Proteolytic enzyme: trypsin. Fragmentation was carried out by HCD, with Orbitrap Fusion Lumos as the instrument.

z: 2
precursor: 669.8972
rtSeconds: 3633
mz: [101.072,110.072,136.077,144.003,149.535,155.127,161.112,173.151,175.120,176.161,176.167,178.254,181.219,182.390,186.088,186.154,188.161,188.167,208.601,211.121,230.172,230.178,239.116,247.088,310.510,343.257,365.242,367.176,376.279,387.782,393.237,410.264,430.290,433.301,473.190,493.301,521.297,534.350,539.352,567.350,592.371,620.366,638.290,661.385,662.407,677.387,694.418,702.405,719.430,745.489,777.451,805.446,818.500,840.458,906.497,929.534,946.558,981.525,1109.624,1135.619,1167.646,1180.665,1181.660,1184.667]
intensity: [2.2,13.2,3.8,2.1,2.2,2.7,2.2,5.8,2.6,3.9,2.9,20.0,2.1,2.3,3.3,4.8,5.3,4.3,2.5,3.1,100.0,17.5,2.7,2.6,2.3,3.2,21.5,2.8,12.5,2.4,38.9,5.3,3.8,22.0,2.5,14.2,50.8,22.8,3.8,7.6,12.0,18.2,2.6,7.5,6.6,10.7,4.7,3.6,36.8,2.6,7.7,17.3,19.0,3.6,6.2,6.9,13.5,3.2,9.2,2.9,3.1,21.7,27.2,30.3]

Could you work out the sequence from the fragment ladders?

Charge 2+ and m/z 669.8972 put the neutral mass of the precursor at 1337.780 Da.

The y series goes from the C-terminus, and its starting value is water plus a proton (19.018):
y1 376.279: +357.261 = K(+229.16)
y2 433.301: +57.022 = G
y3 534.350: +101.049 = T
y4 662.407: +128.057 = Q
y5 719.430: +57.023 = G
y6 818.500: +99.070 = V
y7 946.558: +128.058 = Q
End of the y ladder to MH+: 392.23 = Y with the terminal +229.16

b series, reading in from the N-terminus, initial value a proton (1.007):
b1 393.237: +392.230 = Y with the terminal +229.16
b2 521.297: +128.060 = Q
b3 620.366: +99.069 = V
b4 677.387: +57.021 = G
b5 805.446: +128.059 = Q
b6 906.497: +101.051 = T
Difference between MH+ less water and the last b ion: 414.28 = possibly G + K(+229.16) (order not shown)

This spectrum was matched to (tmt)-YQVGQTGK(tmt), which has a computed mass of 1337.771 Da.

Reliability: 0.99
Marked peaks: [(101.072, "imm(Q)"), (136.077, "imm(Y)"), (186.088, "internal-GQ"), (230.172, "whole tag"), (365.242, "a1"), (376.279, "y1"), (393.237, "b1"), (433.301, "y2"), (493.301, "a2"), (521.297, "b2"), (534.350, "y3"), (592.371, "a3"), (620.366, "b3"), (661.385, "parent-NH3(2+)"), (662.407, "y4"), (677.387, "b4"), (702.405, "y5-NH3"), (719.430, "y5"), (777.451, "a5"), (805.446, "b5"), (818.500, "y6"), (906.497, "b6"), (929.534, "y7-NH3"), (946.558, "y7")]